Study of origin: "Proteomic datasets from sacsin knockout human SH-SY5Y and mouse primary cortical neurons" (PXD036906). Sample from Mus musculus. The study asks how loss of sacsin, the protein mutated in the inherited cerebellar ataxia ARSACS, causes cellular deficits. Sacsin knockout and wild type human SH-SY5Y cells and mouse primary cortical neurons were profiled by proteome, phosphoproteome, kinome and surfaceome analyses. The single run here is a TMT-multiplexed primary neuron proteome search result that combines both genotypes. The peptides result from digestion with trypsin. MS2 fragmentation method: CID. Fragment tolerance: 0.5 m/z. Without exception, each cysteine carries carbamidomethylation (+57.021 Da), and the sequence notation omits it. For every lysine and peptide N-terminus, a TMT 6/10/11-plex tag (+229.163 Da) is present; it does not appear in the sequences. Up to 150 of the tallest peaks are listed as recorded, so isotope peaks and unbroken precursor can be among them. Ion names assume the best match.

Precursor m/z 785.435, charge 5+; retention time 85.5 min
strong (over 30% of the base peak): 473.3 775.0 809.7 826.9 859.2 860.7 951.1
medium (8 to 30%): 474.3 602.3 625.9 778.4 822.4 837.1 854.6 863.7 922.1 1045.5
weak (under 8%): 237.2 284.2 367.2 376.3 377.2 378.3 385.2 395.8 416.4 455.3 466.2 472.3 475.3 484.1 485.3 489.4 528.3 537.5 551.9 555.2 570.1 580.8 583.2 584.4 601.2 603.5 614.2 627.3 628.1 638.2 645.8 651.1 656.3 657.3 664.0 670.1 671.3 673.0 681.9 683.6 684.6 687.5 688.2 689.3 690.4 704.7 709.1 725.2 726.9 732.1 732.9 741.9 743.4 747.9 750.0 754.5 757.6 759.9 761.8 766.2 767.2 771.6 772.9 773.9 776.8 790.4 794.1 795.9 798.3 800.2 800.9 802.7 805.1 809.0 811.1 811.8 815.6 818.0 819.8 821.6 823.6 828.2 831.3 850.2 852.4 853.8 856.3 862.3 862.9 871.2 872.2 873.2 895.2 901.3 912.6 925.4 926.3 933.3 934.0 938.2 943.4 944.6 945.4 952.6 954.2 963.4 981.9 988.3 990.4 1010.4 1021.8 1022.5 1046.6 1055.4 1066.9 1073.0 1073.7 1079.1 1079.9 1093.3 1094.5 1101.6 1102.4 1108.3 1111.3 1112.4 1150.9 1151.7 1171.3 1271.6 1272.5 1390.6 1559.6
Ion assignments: y1 (376.3); y1 M+1 (377.2); y2 (473.3); y2 M+1 (474.3); y8²⁺ (537.5); y3 (602.3); y3 M+1 (603.5); y11²⁺ (673.0); y4 (689.3); y4 M+1 (690.4); b17³⁺ (747.9); y5 (790.4); b20³⁺ (837.1); b21-H2O³⁺ (854.6); b21³⁺ (860.7); b23³⁺ (922.1); b13²⁺ (938.2); b24³⁺ (951.1); b27³⁺ (1045.5); b28³⁺ (1079.1)
First choice: ADPVLLNNHSNLKPAPTVPAAPSSPDATSEPK - very likely
Mods: only the fixed ones | Intensity explained: 44% | Backbone bonds with an ion: 11 of 31 | Protein: Cell cycle exit and neuronal differentiation protein 1 (Cend1, Q9JKC6) | Precursor neutral mass: 3922.139 Da